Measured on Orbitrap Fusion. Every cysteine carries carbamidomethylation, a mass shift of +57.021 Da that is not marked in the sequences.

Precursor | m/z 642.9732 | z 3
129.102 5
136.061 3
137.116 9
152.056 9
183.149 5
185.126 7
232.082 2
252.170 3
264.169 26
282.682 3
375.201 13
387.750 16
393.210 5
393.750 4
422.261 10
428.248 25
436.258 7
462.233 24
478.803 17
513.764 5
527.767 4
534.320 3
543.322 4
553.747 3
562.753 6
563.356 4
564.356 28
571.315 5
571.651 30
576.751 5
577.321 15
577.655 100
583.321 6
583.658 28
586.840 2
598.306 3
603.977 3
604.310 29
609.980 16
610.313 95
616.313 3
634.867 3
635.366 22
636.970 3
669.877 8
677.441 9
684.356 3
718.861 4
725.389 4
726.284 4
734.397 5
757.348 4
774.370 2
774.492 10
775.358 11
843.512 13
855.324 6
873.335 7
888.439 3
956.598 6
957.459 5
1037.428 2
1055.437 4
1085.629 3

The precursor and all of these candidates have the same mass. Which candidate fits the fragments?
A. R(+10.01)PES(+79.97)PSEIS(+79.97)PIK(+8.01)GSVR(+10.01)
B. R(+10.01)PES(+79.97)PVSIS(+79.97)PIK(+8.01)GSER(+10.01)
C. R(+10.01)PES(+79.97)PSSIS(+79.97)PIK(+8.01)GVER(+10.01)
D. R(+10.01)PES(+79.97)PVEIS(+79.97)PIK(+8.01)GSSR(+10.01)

(A)
A count of matched b and y ions gives 11 for A, 4 for B, 4 for C and 4 for D.

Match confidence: high
Ions assigned: {"185.126": "y1 +R(+10.01)", "428.248": "y4 +GSV", "564.356": "y5 +K(+8.01)", "282.682": "y5++", "677.441": "y6 +I", "774.492": "y7 +P", "387.750": "y7++", "684.356": "y12++", "264.169": "b2 +R(+10.01)P", "393.210": "b3 +E", "873.335": "b7", "843.512": "y8-H3PO4", "422.261": "y8-H3PO4++", "956.598": "y9-H3PO4", "478.803": "y9-H3PO4++", "543.322": "y10-H3PO4++", "586.840": "y11-H3PO4++", "635.366": "y12-H3PO4++", "718.861": "y13-H3PO4++", "375.201": "b3-H2O", "462.233": "b4-H3PO4", "726.284": "b6-H2O", "775.358": "b7-H3PO4", "855.324": "b7-H2O", "888.439": "b8-H3PO4", "1055.437": "b9-H3PO4", "576.751": "b10-H3PO4++", "610.313": "parent-H3PO4+++", "636.970": "parent-H2O+++"}